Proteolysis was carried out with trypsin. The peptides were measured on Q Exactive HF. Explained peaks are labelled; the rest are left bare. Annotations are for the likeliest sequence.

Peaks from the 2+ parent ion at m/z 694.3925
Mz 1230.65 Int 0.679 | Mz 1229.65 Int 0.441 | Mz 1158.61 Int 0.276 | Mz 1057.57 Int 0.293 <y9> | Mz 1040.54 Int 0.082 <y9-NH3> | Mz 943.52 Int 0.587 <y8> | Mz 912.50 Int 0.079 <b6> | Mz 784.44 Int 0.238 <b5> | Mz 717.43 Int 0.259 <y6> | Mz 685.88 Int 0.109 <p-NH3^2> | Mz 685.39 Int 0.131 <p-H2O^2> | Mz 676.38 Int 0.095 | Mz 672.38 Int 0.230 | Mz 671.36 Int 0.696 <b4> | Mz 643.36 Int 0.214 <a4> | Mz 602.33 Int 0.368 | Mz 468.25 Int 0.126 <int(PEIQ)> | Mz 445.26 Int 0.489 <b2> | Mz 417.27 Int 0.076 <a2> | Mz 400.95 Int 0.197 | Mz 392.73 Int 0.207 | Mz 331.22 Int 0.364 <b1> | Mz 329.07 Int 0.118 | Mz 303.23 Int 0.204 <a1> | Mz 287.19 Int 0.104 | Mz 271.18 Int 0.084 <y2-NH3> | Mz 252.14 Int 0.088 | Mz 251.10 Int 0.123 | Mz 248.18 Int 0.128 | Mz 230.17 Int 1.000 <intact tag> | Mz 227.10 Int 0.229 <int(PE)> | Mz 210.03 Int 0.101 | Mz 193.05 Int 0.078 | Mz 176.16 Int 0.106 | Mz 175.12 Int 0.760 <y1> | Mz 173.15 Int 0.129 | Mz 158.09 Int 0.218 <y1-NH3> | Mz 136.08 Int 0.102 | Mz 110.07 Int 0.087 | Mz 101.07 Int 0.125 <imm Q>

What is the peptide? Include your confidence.
[TMT6plex]-TNPEIQSTLR
Posterior probability: 99%